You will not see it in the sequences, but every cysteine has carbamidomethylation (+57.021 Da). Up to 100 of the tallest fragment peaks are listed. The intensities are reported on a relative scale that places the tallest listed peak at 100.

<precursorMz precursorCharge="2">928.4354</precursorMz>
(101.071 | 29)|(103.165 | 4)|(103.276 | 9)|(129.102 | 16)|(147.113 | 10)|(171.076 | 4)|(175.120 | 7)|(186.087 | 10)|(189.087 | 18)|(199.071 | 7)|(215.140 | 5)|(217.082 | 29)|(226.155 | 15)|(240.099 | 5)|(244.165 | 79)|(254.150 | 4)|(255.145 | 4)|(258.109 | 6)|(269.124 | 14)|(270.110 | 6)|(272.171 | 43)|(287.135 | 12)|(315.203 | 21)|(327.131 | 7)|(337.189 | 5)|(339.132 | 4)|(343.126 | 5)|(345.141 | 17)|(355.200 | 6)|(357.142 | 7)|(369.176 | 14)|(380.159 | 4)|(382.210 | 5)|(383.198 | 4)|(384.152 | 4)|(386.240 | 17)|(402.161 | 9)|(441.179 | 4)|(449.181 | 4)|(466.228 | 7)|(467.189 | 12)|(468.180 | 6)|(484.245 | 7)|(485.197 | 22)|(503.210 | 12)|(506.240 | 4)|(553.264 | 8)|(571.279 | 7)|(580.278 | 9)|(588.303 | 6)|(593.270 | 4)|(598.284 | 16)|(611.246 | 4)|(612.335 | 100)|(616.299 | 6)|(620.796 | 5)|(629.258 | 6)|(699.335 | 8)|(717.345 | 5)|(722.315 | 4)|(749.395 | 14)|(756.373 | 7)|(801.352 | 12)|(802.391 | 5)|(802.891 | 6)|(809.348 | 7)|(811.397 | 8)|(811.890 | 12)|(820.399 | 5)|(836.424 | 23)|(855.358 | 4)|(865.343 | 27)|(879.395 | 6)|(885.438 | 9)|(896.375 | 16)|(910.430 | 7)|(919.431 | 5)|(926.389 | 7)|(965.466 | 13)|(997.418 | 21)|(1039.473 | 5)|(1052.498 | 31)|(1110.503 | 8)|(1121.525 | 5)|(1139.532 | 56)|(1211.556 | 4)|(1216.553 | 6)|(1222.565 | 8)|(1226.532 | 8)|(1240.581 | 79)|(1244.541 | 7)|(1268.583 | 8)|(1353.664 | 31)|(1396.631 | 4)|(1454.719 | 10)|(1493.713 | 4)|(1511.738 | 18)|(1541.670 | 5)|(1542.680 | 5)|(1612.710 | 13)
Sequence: SEQGTLTSSESHPEAAPK
Estimated probability: 99%
Other contenders: none found
Chemical formula: C76H122N22O32
Calculated monoisotopic mass: 1854.8595 Da
Explained intensity: 71%
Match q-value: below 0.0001
Peak annotations:
- immonium Q, 101.071
- y1-H2O, 129.102
- y1, 147.113
- int QG, 186.087
- a2, 189.087
- b2-H2O, 199.071
- int TL, 215.140
- b2, 217.082
- y2-H2O, 226.155
- int EQ-H2O, 240.099
- y2, 244.165
- int EQ, 258.109
- int QGT-H2O, 269.124
- int QGT, 287.135
- y3, 315.203
- b3-H2O, 327.131
- b3, 345.141
- int PEAA, 369.176
- b4-H2O, 384.152
- y4, 386.240
- b4, 402.161
- int PEAAP, 466.228
- b5-H2O, 485.197
- b5, 503.210
- a6, 588.303
- b6-H2O, 598.284
- y6, 612.335
- b6, 616.299
- y12²⁺, 620.796
- b7-H2O, 699.335
- b7, 717.345
- y7, 749.395
- y15²⁺, 756.373
- y16-H2O²⁺, 811.397
- y16-NH3²⁺, 811.890
- y16²⁺, 820.399
- y8, 836.424
- parent-H2O²⁺, 919.431
- y9, 965.466
- y10, 1052.498
- y11-H2O, 1121.525
- y11, 1139.532
- y12-H2O, 1222.565
- b12-H2O, 1226.532
- y12, 1240.581
- b12, 1244.541
- y13, 1353.664
- y14, 1454.719
- y15-H2O, 1493.713
- y15, 1511.738
- b15, 1541.670
- b15 M+1, 1542.680
- b16, 1612.710

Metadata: Material from Homo sapiens was analysed. Experimental condition: strain: VCaP; material: prostate cancer cell line. Peptides were produced with trypsin as the protease. Fragmentation by HCD; spectra measured on Q Exactive Plus.